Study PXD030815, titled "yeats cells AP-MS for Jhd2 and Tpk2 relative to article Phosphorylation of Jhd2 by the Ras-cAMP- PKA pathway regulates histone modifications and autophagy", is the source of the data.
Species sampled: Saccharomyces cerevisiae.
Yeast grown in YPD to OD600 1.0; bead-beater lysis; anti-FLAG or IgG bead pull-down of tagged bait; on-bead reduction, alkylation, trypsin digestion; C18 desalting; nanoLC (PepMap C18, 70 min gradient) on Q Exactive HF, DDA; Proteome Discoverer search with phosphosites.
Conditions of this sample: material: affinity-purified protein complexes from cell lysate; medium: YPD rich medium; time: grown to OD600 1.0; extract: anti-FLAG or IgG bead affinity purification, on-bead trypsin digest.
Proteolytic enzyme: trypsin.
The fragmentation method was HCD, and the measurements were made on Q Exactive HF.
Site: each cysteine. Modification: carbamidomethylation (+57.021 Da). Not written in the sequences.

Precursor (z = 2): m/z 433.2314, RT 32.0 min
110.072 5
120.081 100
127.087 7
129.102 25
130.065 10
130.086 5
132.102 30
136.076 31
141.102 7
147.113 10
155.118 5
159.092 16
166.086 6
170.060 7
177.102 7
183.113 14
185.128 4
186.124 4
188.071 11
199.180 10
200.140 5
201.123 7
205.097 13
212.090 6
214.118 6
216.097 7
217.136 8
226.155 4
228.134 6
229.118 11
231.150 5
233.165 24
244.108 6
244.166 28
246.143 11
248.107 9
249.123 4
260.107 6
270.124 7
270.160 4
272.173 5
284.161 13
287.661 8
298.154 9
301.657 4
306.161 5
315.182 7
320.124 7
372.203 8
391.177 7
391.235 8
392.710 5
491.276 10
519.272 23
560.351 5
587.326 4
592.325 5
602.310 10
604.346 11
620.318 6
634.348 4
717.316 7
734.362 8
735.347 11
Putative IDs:
1) KWGFTNL [95%]
Modified residues: none
Molecular formula: C42H60N10O10
Theoretical neutral mass: 864.4494 Da
Mass error: -1.3 ppm
Share of listed intensity explained: 40%
Protein match: Large ribosomal subunit protein uL16 (RPL10, P41805)
Measured neutral mass: 864.448 Da
Termini: one end was not made by the enzyme
Order not shown by the fragments: K1-W2
What each peak is: 120.081 [immonium F], 132.102 [y1+], 519.272 [b4+], 159.092 [immonium W], 246.143 [y2+], 229.118 [y2-NH3+], 602.310 [b5-H2O+], 491.276 [a4+], 298.154 [b2-NH3+], 372.203 [b3+], 734.362 [b6+], 391.177 [internal WGF], 315.182 [b2+], 620.318 [b5+], 228.134 [y2-H2O+], 592.325 [a5+], 301.657 [b5-H2O++]